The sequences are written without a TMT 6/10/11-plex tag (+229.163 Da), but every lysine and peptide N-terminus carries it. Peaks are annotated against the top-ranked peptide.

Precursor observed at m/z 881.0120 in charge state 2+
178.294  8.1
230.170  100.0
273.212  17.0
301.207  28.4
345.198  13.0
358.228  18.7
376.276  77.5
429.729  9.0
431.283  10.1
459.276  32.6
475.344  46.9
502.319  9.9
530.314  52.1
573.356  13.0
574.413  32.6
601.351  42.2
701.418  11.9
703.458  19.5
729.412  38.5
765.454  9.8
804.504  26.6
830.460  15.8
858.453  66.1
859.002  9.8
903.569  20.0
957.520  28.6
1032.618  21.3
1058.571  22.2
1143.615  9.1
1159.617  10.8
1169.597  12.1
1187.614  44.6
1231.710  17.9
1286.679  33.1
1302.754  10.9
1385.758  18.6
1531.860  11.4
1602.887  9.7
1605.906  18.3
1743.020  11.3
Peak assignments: 376.276 -> y1 +K; 475.344 -> y2 +V; 574.413 -> y3 +V; 703.458 -> y4 +E; 804.504 -> y5 +T; 903.569 -> y6 +V; 1032.618 -> y7 +E; 1231.710 -> y9 +AQ; 1302.754 -> y10 +A; 301.207 -> b1 +A; 358.228 -> b2 +G; 459.276 -> b3 +T; 530.314 -> b4 +A; 601.351 -> b5 +A; 729.412 -> b6 +Q; 858.453 -> b7 +E; 957.520 -> b8 +V; 1058.571 -> b9 +T; 1187.614 -> b10 +E; 1286.679 -> b11 +V; 1385.758 -> b12 +V; 1169.597 -> b10-H2O; 273.212 -> a1; 431.283 -> a3; 502.319 -> a4; 573.356 -> a5; 701.418 -> a6; 830.460 -> a7; 1159.617 -> a10; 230.170 -> whole tag
Putative peptide: AGTAAQEVTEVVK [99%]
PTMs: only the fixed ones
Elemental formula: C71[13C]8H135N17[15N]2O25
Calculated mass: 1760.0086 Da
Precursor error: +0.5 ppm
Matched intensity: 89%
Bond coverage: 12 of 12
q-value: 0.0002
Order taken from the database: none

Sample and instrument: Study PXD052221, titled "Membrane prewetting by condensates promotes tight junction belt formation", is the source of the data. Derived from Canis lupus familiaris. Recorded for this sample: strain: MDCK-II. The peptides result from digestion with trypsin. Instrument of acquisition: Orbitrap Fusion Lumos.